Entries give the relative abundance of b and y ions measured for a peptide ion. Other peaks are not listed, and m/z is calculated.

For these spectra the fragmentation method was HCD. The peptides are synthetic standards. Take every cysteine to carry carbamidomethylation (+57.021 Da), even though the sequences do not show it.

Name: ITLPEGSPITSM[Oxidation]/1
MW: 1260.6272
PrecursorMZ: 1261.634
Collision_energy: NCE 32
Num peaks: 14
166.0532 17 y1
215.1390 3 b2
253.0853 13 y2
354.1329 43 y3
467.2170 5 y4
564.2698 100 y5
611.3399 4 b6
651.3018 10 y6
698.3719 8 b7
708.3232 4 y7
795.4247 8 b8
908.5088 3 b9
934.4186 49 y9
1047.5027 6 y10

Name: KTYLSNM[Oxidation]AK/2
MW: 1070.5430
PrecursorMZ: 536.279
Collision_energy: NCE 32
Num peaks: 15
147.1128 55 y1
218.1499 14 y2
230.1499 24 b2
365.1853 10 y3
393.2133 7 b3
427.7075 7 b7 2+
463.2260 7 b8 2+
479.2282 17 y4
506.2973 7 b4
566.2603 62 y5
679.3444 45 y6
707.3723 10 b6
842.4077 100 y7
925.4448 21 b8
943.4553 86 y8

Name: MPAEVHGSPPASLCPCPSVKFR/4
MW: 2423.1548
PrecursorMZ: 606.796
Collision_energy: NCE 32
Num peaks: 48
175.1190 4 y1
229.1005 3 b2
300.1376 2 b3
322.1874 3 y2
333.1574 2 b6 2+
367.2214 12 y6 2+
405.1842 5 b8 2+
429.1802 4 b4
447.2367 7 y7 2+
450.2823 6 y3
453.7105 5 b9 2+
495.7631 34 y8 2+
502.2369 3 b10 2+
506.9234 4 y13 3+
528.2487 2 b5
537.7555 8 b11 2+
539.2743 31 y14 3+
549.3508 3 y4
568.2850 2 y15 3+
575.7784 22 y9 2+
581.2715 10 b12 2+
632.3205 3 y10 2+
632.9785 2 y17 3+
636.3828 7 y5
637.8135 2 b13 2+
665.3076 4 b6
675.8365 9 y11 2+
711.3550 7 y12 2+
722.3290 3 b7
732.6945 3 y20 3+
733.4355 85 y6
759.8814 22 y13 2+
765.0454 5 y21 3+
808.4078 28 y14 2+
809.3610 20 b8
851.9238 2 y15 2+
880.4346 6 y16 2+
893.4662 12 y7
906.4138 3 b9
948.9640 4 y17 2+
990.5189 100 y8
1074.5037 3 b11
1150.5496 14 y9
1161.5358 3 b12
1263.6337 2 y10
1274.6198 2 b13
1350.6656 3 y11
1421.7028 2 y12

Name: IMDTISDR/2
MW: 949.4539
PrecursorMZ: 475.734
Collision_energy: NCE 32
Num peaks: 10
175.1190 15 y1
245.1318 8 b2
290.1459 1 y2
360.1588 7 b3
377.1779 10 y3
461.2065 1 b4
490.2620 10 y4
591.3097 32 y5
706.3366 100 y6
837.3771 44 y7

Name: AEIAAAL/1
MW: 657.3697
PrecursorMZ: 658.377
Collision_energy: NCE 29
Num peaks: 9
201.0870 14 b2
203.1390 9 y2
274.1761 6 y3
314.1711 50 b3
345.2133 16 y4
385.2082 65 b4
456.2453 100 b5
458.2973 12 y5
527.2824 91 b6

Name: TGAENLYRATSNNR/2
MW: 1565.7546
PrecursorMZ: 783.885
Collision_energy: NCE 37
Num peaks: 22
159.0764 100 b2
175.1190 79 y1
230.1135 79 b3
289.1619 14 y2
359.1561 29 b4
403.2048 14 y3
409.7150 7 y7 2+
473.1991 36 b5
490.2368 36 y4
491.2467 14 y8 2+
547.7887 14 y9 2+
586.2831 21 b6
591.2845 43 y5
604.8102 86 y10 2+
662.3217 100 y6
704.8500 7 y12 2+
733.3608 14 y13 2+
749.3464 7 b7
905.4476 21 b8
1077.5323 57 b10
1278.6073 21 b12
1392.6503 29 b13

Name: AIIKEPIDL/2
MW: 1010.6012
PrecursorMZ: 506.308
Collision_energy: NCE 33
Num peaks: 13
132.1019 58 y1
185.1284 54 b2
247.1288 100 y2
298.2125 14 b3
360.2129 5 y3
426.3075 10 b4
457.2657 68 y4
555.3501 60 b5
586.3083 13 y5
652.4028 33 b6
714.4033 31 y6
827.4873 64 y7
880.5139 17 b8

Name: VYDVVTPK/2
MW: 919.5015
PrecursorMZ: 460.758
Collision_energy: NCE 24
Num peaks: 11
147.1128 1 y1
244.1656 20 y2
263.1390 22 b2
345.2133 10 y3
378.1660 12 b3
411.2238 4 y7 2+
444.2816 8 y4
477.2344 3 b4
543.3501 12 y5
658.3770 100 y6
821.4404 33 y7

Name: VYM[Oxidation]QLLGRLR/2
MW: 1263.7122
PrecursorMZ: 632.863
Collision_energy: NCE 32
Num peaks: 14
175.1190 100 y1
263.1390 58 b2
288.2030 21 y2
410.1744 13 b3
428.2798 10 y7 2+
501.3256 17 y4
501.7975 27 y8 2+
583.3292 22 y9 2+
614.4097 22 y5
651.3171 11 b5
727.4937 8 y6
855.5523 8 y7
977.5237 7 b8
1090.6078 11 b9

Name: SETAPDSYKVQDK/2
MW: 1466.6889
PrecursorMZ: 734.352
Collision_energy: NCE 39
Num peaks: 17
147.1128 13 y1
217.0819 100 b2
262.1397 20 y2
318.1296 44 b3
390.1983 13 y3
434.2322 4 y7 2+
489.2667 30 y4
491.7456 4 y8 2+
540.2720 24 y9 2+
575.7906 3 y10 2+
617.3617 19 y5
780.4250 9 y6
867.4570 23 y7
982.4840 17 y8
1079.5367 39 y9
1150.5739 6 y10
1251.6216 3 y11

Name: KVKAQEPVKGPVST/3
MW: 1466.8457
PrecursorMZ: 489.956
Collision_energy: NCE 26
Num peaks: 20
120.0655 41 y1
207.0975 46 y2
228.1707 4 b2
342.7056 11 b6 2+
391.2320 4 b7 2+
392.7318 18 y8 2+
440.7662 4 b8 2+
504.8137 4 b9 2+
533.3244 4 b10 2+
555.3613 4 b5
581.8508 4 b11 2+
588.3351 5 y6
620.8484 4 y12 2+
631.3850 100 b12 2+
670.3826 9 y13 2+
674.9010 57 b13 2+
684.4039 16 b6
687.4036 2 y7
784.4564 18 y8
880.5251 5 b8